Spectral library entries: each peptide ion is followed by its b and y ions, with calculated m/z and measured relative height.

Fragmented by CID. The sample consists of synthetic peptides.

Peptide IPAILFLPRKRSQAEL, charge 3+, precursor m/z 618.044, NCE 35
[821.494:100] (y14 2+)
[870.020:65] (y15 2+)
[729.433:58] (y12 2+)
[785.975:40] (y13 2+)
[672.891:30] (y11 2+)
[599.357:8] (y10 2+)
[282.181:6] (b3)
[395.265:6] (b4)
[542.815:6] (y9 2+)
[861.015:5] (b15 2+)
[211.144:3] (b2)
[508.349:2] (b5)
[796.493:1] (b14 2+)
[655.418:1] (b6)
[547.272:1] (y5)
[511.331:1] (b9 2+)
[703.373:1] (y6)
[760.975:1] (b13 2+)
[768.502:1] (b7)
[494.288:1] (y8 2+)
[696.946:1] (b12 2+)
[653.430:1] (b11 2+)
[831.468:1] (y7)
[416.238:1] (y7 2+)
[261.145:1] (y2)
[460.240:1] (y4)
[1021.656:1] (b9)
[352.190:1] (y6 2+)
[332.182:1] (y3)
[1084.622:1] (y9)
[1149.751:1] (b10)

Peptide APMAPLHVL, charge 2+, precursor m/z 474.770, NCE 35
[439.252:100] (y8 2+)
[578.366:66] (y5)
[409.223:42] (b8 2+)
[649.403:39] (y6)
[780.444:35] (y7)
[371.175:29] (b4)
[359.689:26] (b7 2+)
[300.138:14] (b3)
[390.725:12] (y7 2+)
[718.370:11] (b7)
[289.687:7] (y5 2+)
[169.097:7] (b2)
[231.170:5] (y2)
[368.229:4] (y3)
[581.312:3] (b6)
[325.205:2] (y6 2+)
[817.439:2] (b8)
[877.496:1] (y8)
[481.313:1] (y4)
[468.228:1] (b5)
[241.160:1] (y4 2+)

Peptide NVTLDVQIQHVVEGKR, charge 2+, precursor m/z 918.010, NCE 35
[1193.675:100] (y10)
[952.532:99] (y8)
[811.455:96] (y14 2+)
[824.474:88] (y7)
[1065.616:81] (y9)
[1292.743:75] (y11)
[646.875:62] (y11 2+)
[1407.770:58] (y12)
[588.346:56] (y5)
[1247.674:55] (b11)
[1660.902:47] (b15)
[687.415:39] (y6)
[1475.785:33] (b13)
[760.931:33] (y13 2+)
[1346.743:29] (b12)
[489.278:28] (y4)
[883.488:27] (b8)
[360.235:27] (y3)
[1148.606:27] (b10)
[704.389:27] (y12 2+)
[642.346:19] (b6)
[624.341:19] (b11 2+)
[770.404:16] (b7)
[1621.902:16] (y14)
[1520.854:15] (y13)
[543.277:14] (b5)
[597.341:11] (y10 2+)
[1011.547:10] (b9)
[315.166:6] (b3)
[1532.807:5] (b14)
[533.312:4] (y9 2+)
[428.250:4] (b4)
[738.396:3] (b13 2+)
[303.214:2] (y2)
[1720.970:1] (y15)

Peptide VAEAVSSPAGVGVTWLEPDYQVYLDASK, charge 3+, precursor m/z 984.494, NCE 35
[1298.626:100] (y11)
[649.817:56] (y11 2+)
[1198.094:34] (y22 2+)
[1427.669:34] (y12)
[968.505:33] (b11)
[1241.610:27] (y23 2+)
[923.483:24] (y8)
[557.293:21] (b6)
[1225.642:21] (b14)
[914.444:18] (y15 2+)
[1653.848:17] (b17)
[1124.595:16] (b13)
[1154.578:15] (y21 2+)
[470.261:15] (b5)
[714.338:13] (y12 2+)
[696.356:13] (y6)
[863.920:11] (y14 2+)
[1291.145:10] (y24 2+)
[1411.722:9] (b15)
[795.425:9] (y7)
[644.325:9] (b7)
[1524.806:8] (b16)
[1086.547:8] (y9)
[371.193:7] (b4)
[812.415:7] (b9)
[869.436:6] (b10)
[1201.573:6] (y10)
[533.293:5] (y5)
[1106.052:5] (y20 2+)
[992.489:4] (y17 2+)
[1070.533:4] (y19 2+)
[1540.753:4] (y13)
[601.290:4] (y10 2+)
[741.378:4] (b8)
[462.245:3] (y8 2+)
[1326.663:3] (y25 2+)
[770.880:3] (y13 2+)
[420.209:3] (y4)
[1042.023:2] (y18 2+)
[1426.703:2] (y27 2+)
[398.216:2] (y7 2+)
[1726.832:2] (y14)
[300.155:2] (b3)
[1025.526:2] (b12)
[1827.880:1] (y15)
[305.182:1] (y3)

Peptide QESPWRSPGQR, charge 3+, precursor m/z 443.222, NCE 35
[535.778:100] (y9 2+)
[492.262:93] (y8 2+)
[457.252:87] (y4)
[350.696:47] (y6 2+)
[544.284:27] (y5)
[229.130:26] (y4 2+)
[600.299:15] (y10 2+)
[360.199:13] (y3)
[258.108:12] (b2)
[175.119:6] (y1)
[628.273:5] (b5)
[577.273:5] (b10 2+)
[272.646:4] (y5 2+)
[303.178:2] (y2)
[345.140:2] (b3)
[513.244:2] (b9 2+)
[443.736:1] (y7 2+)
[392.690:1] (b6 2+)
[700.385:1] (y6)
[484.733:1] (b8 2+)
[152.092:1] (y2 2+)
[180.603:1] (y3 2+)
[871.406:1] (b7)
[886.464:1] (y7)